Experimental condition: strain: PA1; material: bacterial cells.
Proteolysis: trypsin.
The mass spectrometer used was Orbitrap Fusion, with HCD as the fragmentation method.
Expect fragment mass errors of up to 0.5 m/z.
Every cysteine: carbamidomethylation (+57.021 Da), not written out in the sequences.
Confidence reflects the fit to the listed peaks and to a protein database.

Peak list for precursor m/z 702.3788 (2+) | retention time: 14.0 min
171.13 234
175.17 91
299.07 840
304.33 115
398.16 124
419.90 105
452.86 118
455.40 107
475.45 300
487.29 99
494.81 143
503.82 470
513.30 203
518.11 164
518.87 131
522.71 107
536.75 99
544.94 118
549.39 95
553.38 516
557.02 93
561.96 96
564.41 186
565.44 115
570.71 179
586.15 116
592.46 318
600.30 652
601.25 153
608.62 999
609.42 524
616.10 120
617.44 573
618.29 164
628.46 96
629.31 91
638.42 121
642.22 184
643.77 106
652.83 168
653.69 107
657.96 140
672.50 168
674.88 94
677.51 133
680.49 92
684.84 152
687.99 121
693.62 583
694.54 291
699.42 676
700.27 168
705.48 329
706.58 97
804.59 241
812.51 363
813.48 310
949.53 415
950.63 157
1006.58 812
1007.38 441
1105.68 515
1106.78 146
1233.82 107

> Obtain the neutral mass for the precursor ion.
The neutral mass is 1402.743 Da, from (m/z − 1.00728) × 2.

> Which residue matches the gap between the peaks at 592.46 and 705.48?
Between the peaks lies a gap of 113.02, matching leucine or isoleucine (L/I), for which the residue mass is 113.08.

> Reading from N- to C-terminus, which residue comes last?
Arginine, symbol R.

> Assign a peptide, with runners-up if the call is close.
#1 AVQVGHLVSHSNR, probability 99%

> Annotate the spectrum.
b2 at 171.13, y1 at 175.17, b4 at 398.16, b5 at 455.40, y8(2+) at 475.45, y9(2+) at 503.82, y4 at 513.30, y10(2+) at 553.38, a6 at 564.41, b6 at 592.46, y5 at 600.30, y5+i at 601.25, y11(2+) at 617.44, a7 at 677.51, precursor-18(2+) at 693.62, y6 at 699.42, y6+i at 700.27, b7 at 705.48, b7+i at 706.58, b8 at 804.59, y7 at 812.51, y8 at 949.53, y8+i at 950.63, y9 at 1006.58, y10 at 1105.68, y10+i at 1106.78, y11 at 1233.82

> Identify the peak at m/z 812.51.
The signal at m/z 812.51 is annotated y7: the last 7 residues (LVSHSNR), charge 1+.

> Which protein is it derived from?
Large ribosomal subunit protein bL28 (rpmB, A9W6T5), residues 11 to 23.